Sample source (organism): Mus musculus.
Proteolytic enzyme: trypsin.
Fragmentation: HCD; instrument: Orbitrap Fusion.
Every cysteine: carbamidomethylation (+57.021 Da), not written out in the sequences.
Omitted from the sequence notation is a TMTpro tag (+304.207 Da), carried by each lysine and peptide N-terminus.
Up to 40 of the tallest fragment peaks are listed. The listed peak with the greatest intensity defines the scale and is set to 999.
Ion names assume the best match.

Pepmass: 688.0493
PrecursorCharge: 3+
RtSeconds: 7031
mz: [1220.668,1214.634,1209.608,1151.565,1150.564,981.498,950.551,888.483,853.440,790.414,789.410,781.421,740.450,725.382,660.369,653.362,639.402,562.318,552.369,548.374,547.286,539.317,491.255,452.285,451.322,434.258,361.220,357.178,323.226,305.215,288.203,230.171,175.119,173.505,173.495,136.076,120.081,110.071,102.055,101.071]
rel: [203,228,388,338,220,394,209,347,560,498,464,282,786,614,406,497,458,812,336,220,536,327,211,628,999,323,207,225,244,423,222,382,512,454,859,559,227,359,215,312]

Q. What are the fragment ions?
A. 451.322 -> y1; 552.369 -> y2; 639.402 -> y3; 740.450 -> y4; 434.258 -> b1; 562.318 -> b2; 725.382 -> b3; 853.440 -> b4; 981.498 -> b5; 1209.608 -> b7; 950.551 -> y6-H2O; 357.178 -> internal-QLD; 101.071 -> imm(Q); 102.055 -> imm(E); 136.076 -> imm(Y); 305.215 -> intact tag

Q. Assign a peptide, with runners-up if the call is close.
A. EQYQQLDITSTK
Reliability: confident, 99%
Looks chimeric with: FSNQETCVEIGESVR (3+, m/z 687.01): 175.119 -> y1; 361.220 -> y3; 539.317 -> b2; 547.286 -> y5; 653.362 -> b3; 660.369 -> y6; 781.421 -> b4; 789.410 -> y7; 888.483 -> y8